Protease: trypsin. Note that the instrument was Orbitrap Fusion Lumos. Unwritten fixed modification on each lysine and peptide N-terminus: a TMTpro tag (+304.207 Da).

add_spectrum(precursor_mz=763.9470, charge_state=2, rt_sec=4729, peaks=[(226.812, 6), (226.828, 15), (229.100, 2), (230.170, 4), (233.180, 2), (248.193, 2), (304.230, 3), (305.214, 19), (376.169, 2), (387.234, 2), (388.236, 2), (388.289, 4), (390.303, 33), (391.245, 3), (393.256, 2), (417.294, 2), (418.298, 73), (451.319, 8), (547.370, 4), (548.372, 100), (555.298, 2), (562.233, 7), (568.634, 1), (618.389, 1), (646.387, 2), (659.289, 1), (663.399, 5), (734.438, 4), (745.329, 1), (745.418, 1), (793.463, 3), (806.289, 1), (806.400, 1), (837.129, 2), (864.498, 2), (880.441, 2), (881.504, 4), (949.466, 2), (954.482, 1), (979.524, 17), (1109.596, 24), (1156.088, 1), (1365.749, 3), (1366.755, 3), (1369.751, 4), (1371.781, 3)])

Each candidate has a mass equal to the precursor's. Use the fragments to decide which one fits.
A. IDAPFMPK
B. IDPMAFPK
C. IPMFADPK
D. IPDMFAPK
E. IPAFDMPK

Candidate C, IPMFADPK. b and y ion matches: 6 for A, 6 for B, 12 for C, 6 for D and 6 for E.

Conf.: near certain
Fragment assignments:
internal-PM 229.100
intact tag 305.214
internal-PMF 376.169
a1 390.303
b1 418.298
y1 451.319
y2 548.372
y7++ 555.298
internal-PMFAD 562.233
b3 646.387
internal-PMFADP 659.289
y3 663.399
y4 734.438
b4 793.463
b5 864.498
y5 881.504
b6 979.524
y7 1109.596